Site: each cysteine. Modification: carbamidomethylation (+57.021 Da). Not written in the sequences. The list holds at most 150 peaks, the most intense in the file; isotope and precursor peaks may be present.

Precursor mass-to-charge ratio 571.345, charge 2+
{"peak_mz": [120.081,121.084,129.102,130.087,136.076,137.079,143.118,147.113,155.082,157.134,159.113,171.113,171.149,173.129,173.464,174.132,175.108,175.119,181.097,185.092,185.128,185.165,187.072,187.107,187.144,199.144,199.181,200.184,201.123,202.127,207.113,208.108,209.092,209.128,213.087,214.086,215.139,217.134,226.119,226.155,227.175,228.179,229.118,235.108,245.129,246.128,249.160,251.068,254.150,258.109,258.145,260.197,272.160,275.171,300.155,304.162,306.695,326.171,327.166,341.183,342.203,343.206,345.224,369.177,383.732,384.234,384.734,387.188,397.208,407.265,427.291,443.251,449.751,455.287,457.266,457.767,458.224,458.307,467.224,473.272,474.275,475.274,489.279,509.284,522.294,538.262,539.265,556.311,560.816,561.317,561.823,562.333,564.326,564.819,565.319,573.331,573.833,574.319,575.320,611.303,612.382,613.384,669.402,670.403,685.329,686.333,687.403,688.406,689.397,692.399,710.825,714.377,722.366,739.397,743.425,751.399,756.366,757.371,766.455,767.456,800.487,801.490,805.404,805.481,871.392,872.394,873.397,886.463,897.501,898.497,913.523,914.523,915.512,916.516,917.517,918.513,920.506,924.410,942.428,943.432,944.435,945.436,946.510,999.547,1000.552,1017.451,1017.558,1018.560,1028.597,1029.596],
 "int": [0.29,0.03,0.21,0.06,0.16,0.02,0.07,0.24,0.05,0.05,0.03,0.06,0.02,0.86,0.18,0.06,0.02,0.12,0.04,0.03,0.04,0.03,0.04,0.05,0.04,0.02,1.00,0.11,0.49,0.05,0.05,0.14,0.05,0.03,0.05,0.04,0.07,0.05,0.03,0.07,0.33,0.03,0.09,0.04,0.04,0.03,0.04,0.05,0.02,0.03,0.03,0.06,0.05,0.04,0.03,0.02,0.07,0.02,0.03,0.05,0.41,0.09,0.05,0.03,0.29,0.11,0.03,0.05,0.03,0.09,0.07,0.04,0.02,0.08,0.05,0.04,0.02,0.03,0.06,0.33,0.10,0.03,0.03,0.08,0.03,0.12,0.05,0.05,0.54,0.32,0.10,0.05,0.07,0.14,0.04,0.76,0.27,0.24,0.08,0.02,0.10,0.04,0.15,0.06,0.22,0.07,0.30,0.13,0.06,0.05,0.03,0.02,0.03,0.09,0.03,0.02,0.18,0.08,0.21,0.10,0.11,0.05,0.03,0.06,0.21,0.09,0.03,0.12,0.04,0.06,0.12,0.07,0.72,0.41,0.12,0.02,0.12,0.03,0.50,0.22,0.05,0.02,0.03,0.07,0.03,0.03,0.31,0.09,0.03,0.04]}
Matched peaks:
129.102	y(1)-H2O
130.087	y(1)-NH3
147.113	y(1)
199.181	a(2)
200.184	a(2) isotope
227.175	b(2)
228.179	b(2) isotope
258.145	y(2)-NH3
275.171	y(2)
300.155	int. TPT
327.166	int. PTQ
342.203	b(3)
343.206	b(3) isotope
427.291	a(4)
443.251	int. DIIT
449.751	y(8)-NH3(2+)
455.287	b(4)
473.272	y(4)
474.275	y(4) isotope
475.274	y(4) 2nd isotope
556.311	y(5)-H2O
574.319	y(5)
575.320	y(5) isotope
687.403	y(6)
688.406	y(6) isotope
800.487	y(7)
801.490	y(7) isotope
897.501	y(8)-H2O
915.512	y(8)
916.516	y(8) isotope
917.517	y(8) 2nd isotope
918.513	y(8) 3rd isotope
1028.597	y(9)
First choice: LIDIITPTQK [0.99]
Modified residues: none
Chemical formula: C52H92N12O16
Intensity explained: 33%
Bond coverage: 8 of 9
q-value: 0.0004
Neutral mass: 1140.675 Da

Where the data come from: Proteolytic enzyme: trypsin. How were the spectra acquired? On Orbitrap Fusion, using HCD.